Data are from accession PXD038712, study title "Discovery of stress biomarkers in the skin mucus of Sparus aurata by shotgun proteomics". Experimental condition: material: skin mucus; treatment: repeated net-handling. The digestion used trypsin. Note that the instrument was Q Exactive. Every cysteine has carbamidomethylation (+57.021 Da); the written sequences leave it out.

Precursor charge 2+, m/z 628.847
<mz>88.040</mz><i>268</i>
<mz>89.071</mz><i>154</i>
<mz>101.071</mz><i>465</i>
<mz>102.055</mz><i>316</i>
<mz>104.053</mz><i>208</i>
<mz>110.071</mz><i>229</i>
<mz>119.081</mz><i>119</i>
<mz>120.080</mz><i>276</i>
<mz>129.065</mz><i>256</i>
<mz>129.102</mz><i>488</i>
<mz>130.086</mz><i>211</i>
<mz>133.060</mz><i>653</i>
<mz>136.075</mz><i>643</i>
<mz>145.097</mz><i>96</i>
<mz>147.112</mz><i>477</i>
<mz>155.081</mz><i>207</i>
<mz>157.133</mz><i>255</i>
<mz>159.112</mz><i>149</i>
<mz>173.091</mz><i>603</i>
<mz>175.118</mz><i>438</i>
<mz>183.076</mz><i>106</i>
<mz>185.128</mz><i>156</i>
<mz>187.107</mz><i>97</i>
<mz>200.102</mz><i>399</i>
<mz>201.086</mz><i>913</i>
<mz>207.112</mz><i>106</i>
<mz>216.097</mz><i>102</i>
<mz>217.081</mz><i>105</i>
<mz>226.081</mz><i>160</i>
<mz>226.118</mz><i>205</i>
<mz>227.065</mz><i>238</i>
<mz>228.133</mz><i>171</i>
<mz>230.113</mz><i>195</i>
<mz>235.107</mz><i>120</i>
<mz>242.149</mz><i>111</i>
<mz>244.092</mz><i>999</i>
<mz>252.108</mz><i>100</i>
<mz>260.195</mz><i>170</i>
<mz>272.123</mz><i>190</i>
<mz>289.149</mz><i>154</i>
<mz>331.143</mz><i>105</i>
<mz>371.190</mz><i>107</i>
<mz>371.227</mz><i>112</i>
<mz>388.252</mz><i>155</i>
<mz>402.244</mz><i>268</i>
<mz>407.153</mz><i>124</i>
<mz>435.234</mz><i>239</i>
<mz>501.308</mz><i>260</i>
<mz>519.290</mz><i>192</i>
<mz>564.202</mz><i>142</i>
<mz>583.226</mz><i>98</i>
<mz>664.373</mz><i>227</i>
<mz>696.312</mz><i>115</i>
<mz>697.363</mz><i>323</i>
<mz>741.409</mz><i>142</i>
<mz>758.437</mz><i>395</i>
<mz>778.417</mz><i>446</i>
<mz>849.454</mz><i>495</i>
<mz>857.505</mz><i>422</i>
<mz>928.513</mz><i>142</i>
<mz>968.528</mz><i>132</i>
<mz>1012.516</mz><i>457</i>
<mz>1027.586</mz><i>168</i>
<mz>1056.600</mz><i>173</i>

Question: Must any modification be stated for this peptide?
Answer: No, there is none to report.

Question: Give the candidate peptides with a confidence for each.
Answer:
1. AEAQVQELQLK (confidence 99%)

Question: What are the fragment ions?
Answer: [(101.071, "imm(Q)"), (102.055, "imm(E)"), (129.102, "y1-18"), (130.086, "y1-17"), (147.112, "y1"), (173.091, "a2"), (183.076, "b2-18"), (201.086, "b2"), (260.195, "y2"), (272.123, "b3"), (371.190, "internal QEL"), (371.227, "y3-17"), (388.252, "y3"), (741.409, "y6-17"), (758.437, "y6"), (857.505, "y7"), (968.528, "y8-17"), (1056.600, "y9")]
Looks chimeric with: DQYANYVVQR/2 at m/z 628.31, with y1 175.118, b2 244.092, y3 402.244, b3 407.153, y5 664.373, y6 778.417, y7 849.454, y8 1012.516